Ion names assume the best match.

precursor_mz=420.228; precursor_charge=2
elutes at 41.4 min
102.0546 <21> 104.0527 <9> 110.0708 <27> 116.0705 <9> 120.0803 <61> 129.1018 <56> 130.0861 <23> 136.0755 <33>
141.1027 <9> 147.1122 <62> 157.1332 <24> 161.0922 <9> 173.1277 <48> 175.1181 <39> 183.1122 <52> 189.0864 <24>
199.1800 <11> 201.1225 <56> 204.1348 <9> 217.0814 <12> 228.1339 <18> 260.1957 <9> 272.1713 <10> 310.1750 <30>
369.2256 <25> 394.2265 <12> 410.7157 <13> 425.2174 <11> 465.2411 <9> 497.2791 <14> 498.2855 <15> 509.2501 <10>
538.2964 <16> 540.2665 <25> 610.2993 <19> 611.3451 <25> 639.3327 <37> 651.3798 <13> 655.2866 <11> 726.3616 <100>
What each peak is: 147.1122 [y1], 310.1750 [y2], 540.2665 [y4], 639.3327 [y5], 726.3616 [y6], 201.1225 [b2], 129.1018 [y1-H2O], 130.0861 [y1-NH3], 183.1122 [b2-H2O], 173.1277 [a2], 102.0546 [imm(E)], 136.0755 [imm(Y)]
Peptide call: ISVTEYK (prob. 99%)
Mods: none; Elemental formula: C38H62N8O13; Backbone bonds with an ion: 5 of 6; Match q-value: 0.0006; Order taken from the database: T4-E5

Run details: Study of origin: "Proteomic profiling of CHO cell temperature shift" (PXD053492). The sample was taken from Cricetulus griseus. Peptides were produced with trypsin as the protease. The measurements used Orbitrap Eclipse as the mass spectrometer and HCD for fragmentation.